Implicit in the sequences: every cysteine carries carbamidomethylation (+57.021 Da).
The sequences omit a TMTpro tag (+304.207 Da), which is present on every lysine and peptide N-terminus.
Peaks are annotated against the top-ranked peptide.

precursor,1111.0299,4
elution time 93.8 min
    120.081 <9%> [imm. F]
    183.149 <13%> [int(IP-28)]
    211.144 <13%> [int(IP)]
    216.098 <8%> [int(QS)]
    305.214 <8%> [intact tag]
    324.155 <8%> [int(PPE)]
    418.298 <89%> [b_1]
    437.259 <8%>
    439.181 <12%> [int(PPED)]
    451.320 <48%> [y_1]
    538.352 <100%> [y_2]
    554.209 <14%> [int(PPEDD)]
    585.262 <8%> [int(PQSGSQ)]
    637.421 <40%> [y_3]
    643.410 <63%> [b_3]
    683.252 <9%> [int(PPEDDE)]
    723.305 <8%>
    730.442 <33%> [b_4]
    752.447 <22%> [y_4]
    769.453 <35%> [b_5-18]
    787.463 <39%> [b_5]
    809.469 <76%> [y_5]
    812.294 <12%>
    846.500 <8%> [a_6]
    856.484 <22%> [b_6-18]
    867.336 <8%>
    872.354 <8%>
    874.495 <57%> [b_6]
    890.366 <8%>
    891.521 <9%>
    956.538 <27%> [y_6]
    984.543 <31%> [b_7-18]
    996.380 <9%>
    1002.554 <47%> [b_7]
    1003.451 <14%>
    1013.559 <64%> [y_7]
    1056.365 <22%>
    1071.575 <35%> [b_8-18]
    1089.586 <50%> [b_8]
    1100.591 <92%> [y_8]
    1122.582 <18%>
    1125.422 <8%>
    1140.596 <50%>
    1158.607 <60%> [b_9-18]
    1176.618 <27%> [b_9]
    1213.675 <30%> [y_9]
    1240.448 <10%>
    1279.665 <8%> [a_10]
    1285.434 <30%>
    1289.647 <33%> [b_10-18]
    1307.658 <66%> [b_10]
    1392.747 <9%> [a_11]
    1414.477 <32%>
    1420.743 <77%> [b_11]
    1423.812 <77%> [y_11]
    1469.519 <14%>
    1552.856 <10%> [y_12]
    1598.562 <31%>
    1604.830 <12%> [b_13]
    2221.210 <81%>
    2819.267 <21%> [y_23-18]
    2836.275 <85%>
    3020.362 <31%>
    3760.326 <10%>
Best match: LPQSGSQSSMIPSPPEDDEEEDNDEPLLSGFGDVSK, very strong
Molecular formula: C176[13C]14H296N42[15N]4O73S | Precursor error: -0.7 ppm | Bonds covered: 22 of 35 | Neutral mass: 4440.090 Da

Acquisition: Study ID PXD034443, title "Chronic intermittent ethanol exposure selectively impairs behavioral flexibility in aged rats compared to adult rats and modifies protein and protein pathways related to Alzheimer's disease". Source organism: Rattus norvegicus. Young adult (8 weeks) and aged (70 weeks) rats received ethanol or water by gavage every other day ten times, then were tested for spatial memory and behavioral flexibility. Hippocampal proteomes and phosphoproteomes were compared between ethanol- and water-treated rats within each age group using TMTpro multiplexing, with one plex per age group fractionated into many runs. The protein sample was treated with trypsin for digestion. Note that the instrument was Q Exactive HF.